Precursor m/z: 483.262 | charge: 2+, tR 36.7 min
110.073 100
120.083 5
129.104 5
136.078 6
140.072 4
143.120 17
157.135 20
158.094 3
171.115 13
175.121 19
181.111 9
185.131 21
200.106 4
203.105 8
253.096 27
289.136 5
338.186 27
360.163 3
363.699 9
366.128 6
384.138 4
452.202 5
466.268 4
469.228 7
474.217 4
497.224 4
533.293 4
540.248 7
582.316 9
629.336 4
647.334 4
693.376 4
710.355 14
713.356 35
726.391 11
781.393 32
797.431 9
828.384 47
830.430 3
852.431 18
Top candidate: IAAGLSDYR
ID confidence: 99%
Modified residues: none
Elemental formula: C42H68N12O14
Intensity explained: 32%
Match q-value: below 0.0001
Source protein: bis(5'-nucleosyl)-tetraphosphatase (symmetrical) (yqeK, A0AB35FY32)
Species: Leuconostoc gelidum
Measured neutral mass: 964.509 Da
Peak annotations:
y_1: 175.12
y_2: 338.19
y_4: 540.25
y_6: 710.36
y_7: 781.39
y_8: 852.43
b_2: 185.13
y_1-NH3: 158.09
a_2: 157.14
int AAG: 200.11
immonium Y: 136.08
Looks chimeric with: HDMLYMR, charge 2, m/z 483.23; its peaks: b_2 253.10, b_3 384.14, y_3 469.23, b_4 497.22, y_4 582.32, y_5 713.36, y_6 828.38

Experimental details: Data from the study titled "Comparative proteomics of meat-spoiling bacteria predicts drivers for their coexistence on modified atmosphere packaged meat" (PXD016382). Recorded for this sample: material: bacterial cells; medium: meat simulation medium; time: exponential growth phase. Digestion enzyme: trypsin. Mass spectrometer: Q Exactive HF-X. Fragmentation method: HCD.